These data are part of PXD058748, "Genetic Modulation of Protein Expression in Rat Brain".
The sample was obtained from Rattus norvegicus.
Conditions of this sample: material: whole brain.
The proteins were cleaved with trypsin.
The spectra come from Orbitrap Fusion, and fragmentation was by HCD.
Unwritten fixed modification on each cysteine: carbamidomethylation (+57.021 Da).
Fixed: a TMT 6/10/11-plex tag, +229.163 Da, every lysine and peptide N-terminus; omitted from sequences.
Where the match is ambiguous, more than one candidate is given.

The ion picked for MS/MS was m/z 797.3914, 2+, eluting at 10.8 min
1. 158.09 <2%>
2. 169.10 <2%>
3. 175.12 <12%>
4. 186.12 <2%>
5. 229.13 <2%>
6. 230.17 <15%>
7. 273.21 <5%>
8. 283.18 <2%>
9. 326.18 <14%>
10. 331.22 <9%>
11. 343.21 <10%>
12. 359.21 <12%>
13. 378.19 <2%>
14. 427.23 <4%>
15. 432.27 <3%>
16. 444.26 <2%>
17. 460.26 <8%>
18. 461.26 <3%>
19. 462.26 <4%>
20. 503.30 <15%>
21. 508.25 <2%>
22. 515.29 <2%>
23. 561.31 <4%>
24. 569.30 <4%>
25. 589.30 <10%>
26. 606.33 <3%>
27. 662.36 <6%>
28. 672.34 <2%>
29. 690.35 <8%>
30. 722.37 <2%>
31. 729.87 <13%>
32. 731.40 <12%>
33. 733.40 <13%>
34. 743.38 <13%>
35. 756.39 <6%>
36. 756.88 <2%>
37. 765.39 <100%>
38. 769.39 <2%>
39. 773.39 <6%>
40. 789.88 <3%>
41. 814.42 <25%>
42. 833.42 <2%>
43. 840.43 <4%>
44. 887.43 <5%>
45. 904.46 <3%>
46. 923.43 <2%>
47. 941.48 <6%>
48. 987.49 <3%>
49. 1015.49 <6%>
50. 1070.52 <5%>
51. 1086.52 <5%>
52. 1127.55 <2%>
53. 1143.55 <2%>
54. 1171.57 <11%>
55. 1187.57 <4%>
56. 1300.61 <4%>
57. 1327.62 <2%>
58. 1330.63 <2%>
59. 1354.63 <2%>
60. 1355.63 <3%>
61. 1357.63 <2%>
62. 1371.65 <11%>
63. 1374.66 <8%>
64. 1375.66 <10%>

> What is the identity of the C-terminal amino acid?
R, arginine.

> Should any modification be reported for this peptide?
Modified: yes (oxidation on M5).

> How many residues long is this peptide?
A total of 12 residues.

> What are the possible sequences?
ETETM(ox)NQATPAR
Est. probability: 99%

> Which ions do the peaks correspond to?
- y1-NH3, 158.09
- y1, 175.12
- y2-NH3, 229.13
- intact tag, 230.17
- y3-NH3, 326.18
- a1, 331.22
- y3, 343.21
- b1, 359.21
- y4-NH3, 427.23
- a2, 432.27
- y4, 444.26
- b2, 460.26
- y5, 515.29
- a3, 561.31
- b3, 589.30
- a4, 662.36
- b4-H2O, 672.34
- b4, 690.35
- parent-CH4SO^2, 765.39
- b5-CH4SO, 773.39
- y8-CH4SO, 840.43
- b6-CH4SO, 887.43
- y9-CH4SO, 941.48
- b7-CH4SO, 1015.49
- y10-CH4SO, 1070.52
- b8-CH4SO, 1086.52
- y11-CH4SO, 1171.57
- b9-CH4SO, 1187.57